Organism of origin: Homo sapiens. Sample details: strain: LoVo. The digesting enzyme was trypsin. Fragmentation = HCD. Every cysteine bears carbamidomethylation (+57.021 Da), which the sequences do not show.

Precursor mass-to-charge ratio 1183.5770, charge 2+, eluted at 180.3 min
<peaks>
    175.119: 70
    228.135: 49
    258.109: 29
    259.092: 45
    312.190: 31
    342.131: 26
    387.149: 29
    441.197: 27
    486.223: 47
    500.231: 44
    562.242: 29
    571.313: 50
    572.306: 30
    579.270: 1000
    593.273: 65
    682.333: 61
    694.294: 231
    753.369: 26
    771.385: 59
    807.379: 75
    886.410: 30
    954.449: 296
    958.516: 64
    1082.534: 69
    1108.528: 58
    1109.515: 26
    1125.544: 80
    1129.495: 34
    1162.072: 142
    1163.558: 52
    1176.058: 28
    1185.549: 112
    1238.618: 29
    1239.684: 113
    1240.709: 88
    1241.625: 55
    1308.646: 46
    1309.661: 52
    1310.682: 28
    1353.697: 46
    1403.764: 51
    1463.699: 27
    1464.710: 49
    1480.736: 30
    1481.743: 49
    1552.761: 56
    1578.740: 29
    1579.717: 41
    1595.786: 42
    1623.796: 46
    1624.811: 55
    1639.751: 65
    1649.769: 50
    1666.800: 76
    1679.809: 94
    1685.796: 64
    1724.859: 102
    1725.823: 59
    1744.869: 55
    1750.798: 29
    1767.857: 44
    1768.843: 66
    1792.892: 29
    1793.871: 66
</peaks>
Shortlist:
1) VGAEELTADQNLK(carb)FIDPFCR - firm, 99%
PTMs: carbamylation on K13; Error: +0.9 ppm; Neutral mass: 2365.139 Da; Order taken from the database: V1-A3, Q10-N11, P17-C19
Peaks accounted for:
- y_1, 175.119
- b_3, 228.135
- GAE internal, 258.109
- EE internal, 259.092
- GAEE internal, 387.149
- b_5, 486.223
- y_4-NH3, 562.242
- y_4, 579.270
- b_7-H2O, 682.333
- y_5, 694.294
- b_8-H2O, 753.369
- b_8, 771.385
- y_6, 807.379
- b_9, 886.410
- y_7, 954.449
- y_8-NH3, 1108.528
- y_8, 1125.544
- y_9, 1238.618
- b_12, 1241.625
- y_11-NH3, 1463.699
- y_11, 1480.736
- y_11 13C, 1481.743
- y_12-NH3, 1578.740
- y_12, 1595.786
- y_13-NH3, 1649.769
- y_13, 1666.800
- y_14-NH3, 1750.798
- y_14, 1767.857